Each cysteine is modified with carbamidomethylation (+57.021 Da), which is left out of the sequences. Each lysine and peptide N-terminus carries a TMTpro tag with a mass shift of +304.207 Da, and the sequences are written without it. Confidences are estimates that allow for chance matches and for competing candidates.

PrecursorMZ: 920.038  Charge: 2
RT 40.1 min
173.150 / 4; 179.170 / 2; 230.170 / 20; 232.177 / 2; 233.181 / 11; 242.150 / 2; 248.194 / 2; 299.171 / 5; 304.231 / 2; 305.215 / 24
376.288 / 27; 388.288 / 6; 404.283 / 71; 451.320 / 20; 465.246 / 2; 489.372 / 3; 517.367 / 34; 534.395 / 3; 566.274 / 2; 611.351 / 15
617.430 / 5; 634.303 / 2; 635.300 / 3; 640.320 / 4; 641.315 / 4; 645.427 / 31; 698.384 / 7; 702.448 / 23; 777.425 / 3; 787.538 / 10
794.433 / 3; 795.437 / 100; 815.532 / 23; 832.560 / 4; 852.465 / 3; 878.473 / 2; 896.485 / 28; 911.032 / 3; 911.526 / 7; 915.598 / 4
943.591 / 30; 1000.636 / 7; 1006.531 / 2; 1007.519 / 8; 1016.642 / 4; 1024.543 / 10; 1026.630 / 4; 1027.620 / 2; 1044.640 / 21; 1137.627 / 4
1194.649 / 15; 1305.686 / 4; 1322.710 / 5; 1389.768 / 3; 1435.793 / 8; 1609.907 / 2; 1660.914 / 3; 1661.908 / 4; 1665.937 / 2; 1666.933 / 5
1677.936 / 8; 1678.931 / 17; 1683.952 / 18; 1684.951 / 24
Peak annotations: 795.437: y4; 404.283: b1; 517.367: b2; 645.427: b3; 943.591: b6; 896.485: y5; 376.288: a1; 305.215: intact tag; 702.448: b4; 815.532: b5; 1044.640: b7; 451.320: y1; 1194.649: y8; 611.351: y2; 1024.543: y6; 787.538: a5; 1007.519: y6-NH3; 1435.793: y10; 698.384: y3; 911.526: prec-NH3²⁺; 1322.710: y9; 299.171: int(LQG); 617.430: a3; 1137.627: y7; 1305.686: y9-NH3; 915.598: a6; 1016.642: a7; 1026.630: b7-H2O; 911.032: prec-H2O²⁺; 777.425: y4-H2O; 489.372: a2; 1027.620: b7-NH3; 1006.531: y6-H2O; 242.150: int(LQ); 878.473: y5-H2O
Peptide candidates:
#1 VLQGLQTPSCK (0.99)
PTMs: only the fixed ones
Calculated mass: 1838.0581 Da
Share of listed intensity explained: 77%
Cleavages seen: 10 of 10
From protein: Ribonuclease inhibitor (RNH1, P13489)
Residues: 76-86
Taxon: Homo sapiens
Termini: one end was not made by the enzyme

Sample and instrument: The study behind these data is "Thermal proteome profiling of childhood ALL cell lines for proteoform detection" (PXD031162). The sample was sourced from Homo sapiens. Conditions of this sample: material: cells; health: childhood B cell precursor acute lymphoblastic leukemia; extract: soluble protein after heat treatment; fraction: 56. Digestion was done with trypsin. Instrument = Q Exactive HF; fragmentation = HCD.